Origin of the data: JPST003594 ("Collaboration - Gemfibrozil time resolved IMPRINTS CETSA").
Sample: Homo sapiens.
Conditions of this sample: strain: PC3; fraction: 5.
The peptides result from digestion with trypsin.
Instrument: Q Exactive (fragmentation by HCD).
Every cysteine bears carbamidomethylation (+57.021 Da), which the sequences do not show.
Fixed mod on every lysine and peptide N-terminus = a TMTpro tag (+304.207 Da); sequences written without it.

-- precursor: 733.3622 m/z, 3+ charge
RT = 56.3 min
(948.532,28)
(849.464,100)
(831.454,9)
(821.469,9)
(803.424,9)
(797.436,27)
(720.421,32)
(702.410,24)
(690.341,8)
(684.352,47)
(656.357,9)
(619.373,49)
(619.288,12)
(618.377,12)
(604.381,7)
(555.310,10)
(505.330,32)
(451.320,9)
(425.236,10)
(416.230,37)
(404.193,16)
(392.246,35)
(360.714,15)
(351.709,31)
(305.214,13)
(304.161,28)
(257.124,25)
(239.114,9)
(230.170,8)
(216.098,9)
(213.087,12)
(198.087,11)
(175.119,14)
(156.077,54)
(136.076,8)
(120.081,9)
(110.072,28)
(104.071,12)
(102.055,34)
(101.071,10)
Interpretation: SINTEVVACSVDSQFTH
Match probability: 99%
Modifications: only the fixed ones | Molecular formula: C87[13C]7H149N23[15N]2O33S | Theoretical neutral mass: 2197.0646 Da | Precursor error: +0.1 ppm | Matched intensity: 64% | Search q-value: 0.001 | Protein match: Peroxiredoxin-4 (PRDX4, Q13162) | Protein positions: 140-156 | Neutral mass: 2197.065 Da | Termini: one end was not made by the enzyme | Residues whose order the peaks leave open: V7-D12, S13-Q14
Matched peaks:
849.46 b5
156.08 y1
619.37 b3
392.25 b1
102.06 imm. E
505.33 b2
720.42 b4
948.53 b6
110.07 imm. H
257.12 y2
702.41 b4-H2O
404.19 y3
305.21 intact tag
619.29 y5
198.09 int NT-H2O
101.07 imm. Q
216.10 int NT
239.11 y2-H2O
821.47 a5
120.08 imm. F
831.45 b5-H2O